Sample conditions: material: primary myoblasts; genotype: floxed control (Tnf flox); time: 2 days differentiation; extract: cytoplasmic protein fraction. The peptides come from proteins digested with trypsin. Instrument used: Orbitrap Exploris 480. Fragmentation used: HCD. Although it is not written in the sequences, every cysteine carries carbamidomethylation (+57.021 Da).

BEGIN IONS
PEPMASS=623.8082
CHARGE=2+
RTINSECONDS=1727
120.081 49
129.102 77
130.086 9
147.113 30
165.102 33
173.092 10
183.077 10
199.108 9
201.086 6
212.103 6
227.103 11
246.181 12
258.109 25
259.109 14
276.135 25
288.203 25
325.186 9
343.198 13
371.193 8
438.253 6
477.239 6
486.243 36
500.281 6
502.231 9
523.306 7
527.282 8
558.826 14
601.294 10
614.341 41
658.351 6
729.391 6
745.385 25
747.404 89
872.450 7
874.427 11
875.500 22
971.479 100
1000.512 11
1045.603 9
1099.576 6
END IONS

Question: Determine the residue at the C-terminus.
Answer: Arginine, written R.

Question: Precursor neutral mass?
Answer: In daltons, 1245.602, from (m/z − 1.00728) × 2.

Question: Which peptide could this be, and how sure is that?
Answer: {"FQPESSAPDLR": 0.99}

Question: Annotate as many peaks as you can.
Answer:
288.203 → y2+
500.281 → y4+
658.351 → y6+
745.385 → y7+
874.427 → y8+
971.479 → y9+
486.243 → y9++
276.135 → b2+
502.231 → b4+
477.239 → y9-H2O++
259.109 → b2-NH3+
120.081 → Imm-F
Further peaks fit a co-eluting peptide: EAGLKPFEQVK/2 at m/z 623.35, with y1+ 147.113, b2+ 201.086, y2+ 246.181, b3+ 258.109, b4+ 371.193, y6+ 747.404, b8+ 872.450, y7+ 875.500, b9+ 1000.512, y9+ 1045.603, b10+ 1099.576